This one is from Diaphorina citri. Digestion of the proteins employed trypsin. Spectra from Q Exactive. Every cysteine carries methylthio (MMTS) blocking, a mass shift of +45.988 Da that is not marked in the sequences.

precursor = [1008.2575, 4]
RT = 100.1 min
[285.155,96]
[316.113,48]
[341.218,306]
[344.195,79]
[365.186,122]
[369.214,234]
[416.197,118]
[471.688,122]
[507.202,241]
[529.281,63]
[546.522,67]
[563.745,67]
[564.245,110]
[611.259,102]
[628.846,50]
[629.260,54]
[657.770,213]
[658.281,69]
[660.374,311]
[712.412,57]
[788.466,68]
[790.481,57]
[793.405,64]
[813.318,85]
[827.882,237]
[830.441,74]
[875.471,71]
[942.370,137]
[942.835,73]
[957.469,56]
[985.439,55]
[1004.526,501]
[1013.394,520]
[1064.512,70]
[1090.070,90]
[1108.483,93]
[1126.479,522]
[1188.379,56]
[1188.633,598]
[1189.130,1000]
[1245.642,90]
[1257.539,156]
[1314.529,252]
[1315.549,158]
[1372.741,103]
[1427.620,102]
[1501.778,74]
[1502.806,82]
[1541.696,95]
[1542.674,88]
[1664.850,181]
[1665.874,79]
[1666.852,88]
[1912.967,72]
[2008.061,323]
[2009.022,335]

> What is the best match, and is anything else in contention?
1. HLDNMSDEAIMGLNLPTGIPFVYELDENLKPVVSMK [almost certain]

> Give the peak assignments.
285.155 [internal-GLN] | 316.113 [internal-DEA] | 341.218 [internal-LNL] | 344.195 [internal-PFV] | 365.186 [y3] | 369.214 [internal-LPTG] | 416.197 [internal-MGLN] | 471.688 [b8^2] | 507.202 [b9^2] | 563.745 [b10^2] | 611.259 [b5] | 629.260 [b11^2] | 657.770 [b12^2] | 660.374 [y6] | 788.466 [y7] | 813.318 [b7] | 827.882 [b15^2] | 830.441 [y22^3] | 942.370 [b8] | 1004.526 [y17^2] | 1013.394 [b9] | 1108.483 [b10-18] | 1126.479 [b10] | 1188.633 [y21^2] | 1189.130 [y21^2 13C] | 1257.539 [b11] | 1314.529 [b12] | 1372.741 [y12] | 1427.620 [b13] | 1501.778 [y13] | 1541.696 [b14] | 1664.850 [y14] | 1666.852 [y30^2] | 2008.061 [y17]

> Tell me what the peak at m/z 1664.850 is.
The ion at m/z 1664.850 is y14, corresponding to the last 14 residues (YELDENLKPVVSMK), charge 1+.